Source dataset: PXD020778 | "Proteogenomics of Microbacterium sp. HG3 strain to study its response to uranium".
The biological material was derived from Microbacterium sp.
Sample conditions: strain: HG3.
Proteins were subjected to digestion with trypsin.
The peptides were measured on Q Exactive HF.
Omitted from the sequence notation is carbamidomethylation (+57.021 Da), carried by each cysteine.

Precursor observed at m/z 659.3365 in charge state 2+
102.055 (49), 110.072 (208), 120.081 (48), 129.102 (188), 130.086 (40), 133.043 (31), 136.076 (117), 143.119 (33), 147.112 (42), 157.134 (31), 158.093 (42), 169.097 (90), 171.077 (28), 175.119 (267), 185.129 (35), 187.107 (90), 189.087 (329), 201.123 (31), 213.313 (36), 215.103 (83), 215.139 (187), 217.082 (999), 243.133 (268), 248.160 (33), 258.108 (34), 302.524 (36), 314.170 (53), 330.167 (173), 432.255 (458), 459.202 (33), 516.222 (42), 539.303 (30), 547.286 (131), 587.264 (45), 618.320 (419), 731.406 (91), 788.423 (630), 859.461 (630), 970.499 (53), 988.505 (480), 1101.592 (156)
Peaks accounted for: 102.055 [imm(E)], 157.134 [internal IA-CO], 158.093 [y(1)-NH3], 175.119 [y(1)], 185.129 [internal IA], 189.087 [a(2)], 201.123 [internal SI], 215.139 [internal EI-CO], 217.082 [b(2)], 243.133 [internal EI], 258.108 [internal EAG], 314.170 [internal IEA], 330.167 [b(3)], 432.255 [y(4)], 459.202 [b(4)], 547.286 [y(5)], 587.264 [b(6)], 618.320 [y(6)], 731.406 [y(7)], 788.423 [y(8)], 859.461 [y(9)], 970.499 [y(10)-H2O], 988.505 [y(10)], 1101.592 [y(11)]
Peptide candidates:
1. SEIEAGIADGSIR: 0.99
Modifications: none; Observed mass: 1316.658 Da; Residues whose order the peaks leave open: S1-E2, G10-I12